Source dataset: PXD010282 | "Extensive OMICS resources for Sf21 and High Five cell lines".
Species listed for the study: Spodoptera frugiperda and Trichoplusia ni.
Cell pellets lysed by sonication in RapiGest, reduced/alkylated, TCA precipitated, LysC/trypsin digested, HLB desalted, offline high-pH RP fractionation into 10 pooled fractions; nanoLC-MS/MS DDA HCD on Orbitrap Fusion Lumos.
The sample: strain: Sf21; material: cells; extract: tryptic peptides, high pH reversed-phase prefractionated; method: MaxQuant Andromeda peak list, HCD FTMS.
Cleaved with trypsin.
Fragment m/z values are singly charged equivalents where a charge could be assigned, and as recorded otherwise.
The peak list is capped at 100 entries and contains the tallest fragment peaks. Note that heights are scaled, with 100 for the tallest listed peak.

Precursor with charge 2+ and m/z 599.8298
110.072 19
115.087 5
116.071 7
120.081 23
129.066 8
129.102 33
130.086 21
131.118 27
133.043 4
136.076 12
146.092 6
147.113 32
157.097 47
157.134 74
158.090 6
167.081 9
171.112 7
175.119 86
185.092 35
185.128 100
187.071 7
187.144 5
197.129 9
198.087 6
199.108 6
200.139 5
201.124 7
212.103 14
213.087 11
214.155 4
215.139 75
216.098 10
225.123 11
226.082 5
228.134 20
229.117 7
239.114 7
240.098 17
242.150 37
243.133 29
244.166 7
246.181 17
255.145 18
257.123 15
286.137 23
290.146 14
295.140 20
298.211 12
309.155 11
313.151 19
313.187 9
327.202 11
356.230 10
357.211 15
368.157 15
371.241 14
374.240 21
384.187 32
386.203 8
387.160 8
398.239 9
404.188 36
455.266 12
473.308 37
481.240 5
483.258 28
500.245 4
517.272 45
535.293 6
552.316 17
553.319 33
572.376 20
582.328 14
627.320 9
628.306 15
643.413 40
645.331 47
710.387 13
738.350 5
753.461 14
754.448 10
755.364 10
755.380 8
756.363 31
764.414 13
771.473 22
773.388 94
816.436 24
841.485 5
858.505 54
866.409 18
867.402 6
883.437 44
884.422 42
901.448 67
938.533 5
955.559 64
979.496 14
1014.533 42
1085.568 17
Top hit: LALQQQLNDR
How sure: 99%
PTMs: none; Calculated mass: 1197.6466 Da; Matched intensity: 38%; Backbone bonds with an ion: 9 of 9; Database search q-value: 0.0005; Order taken from the database: none
Matched peaks:
ion	m/z
a2	157.134
y1-NH3	158.090
y1	175.119
b2	185.128
y2	290.146
b3	298.211
internal ALQ	313.187
y3-NH3	387.160
y3	404.188
y4-NH3	500.245
y4	517.272
y5-H2O	627.320
y5-NH3	628.306
y5	645.331
y6-H2O	755.380
y6-NH3	756.363
y6	773.388
y7-H2O	883.437
y7-NH3	884.422
y7	901.448
y8	1014.533
y9	1085.568